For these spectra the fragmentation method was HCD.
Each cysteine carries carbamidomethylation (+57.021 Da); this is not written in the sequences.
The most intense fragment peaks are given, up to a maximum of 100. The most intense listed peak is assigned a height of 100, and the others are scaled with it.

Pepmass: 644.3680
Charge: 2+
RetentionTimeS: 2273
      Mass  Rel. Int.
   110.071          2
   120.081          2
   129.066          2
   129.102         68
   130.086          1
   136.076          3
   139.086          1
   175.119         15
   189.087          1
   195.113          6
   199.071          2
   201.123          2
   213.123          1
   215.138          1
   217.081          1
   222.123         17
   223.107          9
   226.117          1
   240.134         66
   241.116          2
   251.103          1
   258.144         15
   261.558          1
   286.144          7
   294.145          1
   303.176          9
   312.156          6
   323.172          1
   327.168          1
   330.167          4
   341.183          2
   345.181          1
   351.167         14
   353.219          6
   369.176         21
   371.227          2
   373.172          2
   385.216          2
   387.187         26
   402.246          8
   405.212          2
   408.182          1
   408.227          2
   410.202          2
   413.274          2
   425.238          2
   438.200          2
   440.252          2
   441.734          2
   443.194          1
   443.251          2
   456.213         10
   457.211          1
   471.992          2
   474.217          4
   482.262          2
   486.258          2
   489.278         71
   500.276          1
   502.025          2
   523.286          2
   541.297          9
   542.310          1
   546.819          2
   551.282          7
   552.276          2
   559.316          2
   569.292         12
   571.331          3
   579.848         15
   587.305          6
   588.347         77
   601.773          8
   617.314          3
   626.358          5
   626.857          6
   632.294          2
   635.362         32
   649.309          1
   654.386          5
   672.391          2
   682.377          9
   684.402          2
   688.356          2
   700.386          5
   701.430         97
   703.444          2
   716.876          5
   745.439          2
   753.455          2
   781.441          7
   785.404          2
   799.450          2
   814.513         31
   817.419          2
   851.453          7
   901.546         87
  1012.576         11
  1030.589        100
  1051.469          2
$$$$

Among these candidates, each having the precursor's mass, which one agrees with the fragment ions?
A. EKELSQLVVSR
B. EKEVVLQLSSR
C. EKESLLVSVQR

C = EKESLLVSVQR. Matched b and y fragment ions: 9 for A, 7 for B and 16 for C.

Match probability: 99%
Peak assignments: y1 = 175.119, y2 = 303.176, y3 = 402.246, y4 = 489.278, y5 = 588.347, y6 = 701.430, y7 = 814.513, y8 = 901.546, y9 = 1030.589, y10++ = 579.848, b2 = 258.144, b3 = 387.187, b4 = 474.217, b5 = 587.305, b6 = 700.386, b7 = 799.450, y3-NH3 = 385.216, y6-NH3 = 684.402, y9-H2O = 1012.576, b2-H2O = 240.134, b2-NH3 = 241.116, b3-H2O = 369.176, b4-H2O = 456.213, b5-H2O = 569.292, b6-H2O = 682.377, b7-H2O = 781.441, a6 = 672.391, precursor-H2O++ = 635.362, internal ES-CO = 189.087, internal ES-H2O = 199.071, internal SL = 201.123, internal ES = 217.081, internal ESL-H2O = 312.156, internal ESL = 330.167, internal SLLV = 413.274, internal ESLL = 443.251